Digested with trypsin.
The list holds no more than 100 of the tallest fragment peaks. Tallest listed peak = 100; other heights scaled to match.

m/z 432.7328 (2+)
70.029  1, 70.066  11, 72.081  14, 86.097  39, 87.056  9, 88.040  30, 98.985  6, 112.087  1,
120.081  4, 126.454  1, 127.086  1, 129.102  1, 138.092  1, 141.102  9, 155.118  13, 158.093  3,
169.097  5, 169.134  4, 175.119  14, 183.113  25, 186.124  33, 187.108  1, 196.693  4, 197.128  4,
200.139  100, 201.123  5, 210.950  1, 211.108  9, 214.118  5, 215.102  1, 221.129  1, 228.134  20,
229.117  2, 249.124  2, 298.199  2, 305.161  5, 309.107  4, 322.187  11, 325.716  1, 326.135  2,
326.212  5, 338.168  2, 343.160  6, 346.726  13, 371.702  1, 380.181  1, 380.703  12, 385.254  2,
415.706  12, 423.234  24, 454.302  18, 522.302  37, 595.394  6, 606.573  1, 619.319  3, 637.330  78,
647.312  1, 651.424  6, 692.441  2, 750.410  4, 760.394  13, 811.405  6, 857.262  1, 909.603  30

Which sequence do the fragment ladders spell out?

The precursor m/z of 432.7328 at charge 2+ translates to a neutral mass of 863.451 Da.

We read the y series from the C-terminus, starting from water plus a proton (19.018):
y1 175.119: +156.101 = R
y2 322.187: +147.068 = F
y3 423.234: +101.047 = T
y4 522.302: +99.068 = V
y5 637.330: +115.028 = D
y6 750.410: +113.080 = L/I
Last y ion to whole peptide (MH+): 114.05 = N

Start at 1.007 (a proton) and follow the b series from the N-terminus:
b2 228.134: +227.127 = maybe A + R, or L/I + N, or Q + V; order not shown
b3 343.160: +115.026 = D

The matched peptide reads NLDVTFR and has a calculated mass of 863.450 Da. Note that the steps do not separate L from I.

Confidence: secure
Fragment matches:
  175.119 y1
  322.187 y2
  423.234 y3
  522.302 y4
  637.330 y5
  750.410 y6
  228.134 b2
  343.160 b3
  158.093 y1-NH3
  305.161 y2-NH3
  619.319 y5-H2O
  211.108 b2-NH3
  326.135 b3-NH3
  87.056 a1
  200.139 a2
  183.113 VT-H2O internal
  187.108 DV-CO internal
  201.123 VT internal
  215.102 DV internal
  221.129 TF-CO internal
  229.117 LD internal
  249.124 TF internal
  72.081 immonium V
  86.097 immonium L/I
  88.040 immonium D
  112.087 immonium R-NH3
  120.081 immonium F